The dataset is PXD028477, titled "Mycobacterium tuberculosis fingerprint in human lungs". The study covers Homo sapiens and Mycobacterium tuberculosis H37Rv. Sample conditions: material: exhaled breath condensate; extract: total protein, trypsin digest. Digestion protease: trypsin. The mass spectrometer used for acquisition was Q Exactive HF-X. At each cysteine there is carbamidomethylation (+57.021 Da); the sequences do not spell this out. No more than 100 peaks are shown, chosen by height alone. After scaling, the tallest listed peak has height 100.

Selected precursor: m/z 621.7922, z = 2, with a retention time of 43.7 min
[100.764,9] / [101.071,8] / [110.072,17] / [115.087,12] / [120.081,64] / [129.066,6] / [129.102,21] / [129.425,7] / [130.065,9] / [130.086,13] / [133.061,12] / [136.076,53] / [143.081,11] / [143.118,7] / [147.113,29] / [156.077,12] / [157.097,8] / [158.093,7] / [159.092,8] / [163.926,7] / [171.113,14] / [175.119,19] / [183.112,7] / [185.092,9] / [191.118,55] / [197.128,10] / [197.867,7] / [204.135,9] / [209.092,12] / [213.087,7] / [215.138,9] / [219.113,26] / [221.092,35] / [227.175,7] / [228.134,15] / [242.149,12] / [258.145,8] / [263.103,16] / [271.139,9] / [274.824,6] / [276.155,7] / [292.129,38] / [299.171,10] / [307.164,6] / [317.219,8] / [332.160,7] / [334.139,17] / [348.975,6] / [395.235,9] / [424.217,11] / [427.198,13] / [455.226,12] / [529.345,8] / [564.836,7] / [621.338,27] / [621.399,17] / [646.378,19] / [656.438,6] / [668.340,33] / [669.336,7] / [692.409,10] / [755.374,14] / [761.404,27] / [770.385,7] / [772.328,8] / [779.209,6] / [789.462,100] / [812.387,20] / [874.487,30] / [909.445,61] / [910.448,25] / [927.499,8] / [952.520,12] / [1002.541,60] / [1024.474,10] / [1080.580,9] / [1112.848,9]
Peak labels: 147.113 [y1], 424.217 [y4], 668.340 [y6], 755.374 [y7], 812.387 [y8], 909.445 [y9], 455.226 [y9 2+], 1024.474 [y10], 219.113 [b2], 334.139 [b3], 129.102 [y1-H2O], 130.086 [y1-NH3], 191.118 [a2], 332.160 [int. SPF], 120.081 [Imm-F], 136.076 [Imm-Y], 910.448 [y9 isotope]
Best match: AFDPGSPFGGYK
Probability correct: 0.99
Explained intensity: 36%
Bonds covered: 7 of 11
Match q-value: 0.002
Source protein: Probable aldehyde dehydrogenase (Rv0223c, I6X8S7)
Residues: 445-456
Protein's organism: Mycobacterium tuberculosis
Measured neutral mass: 1241.570 Da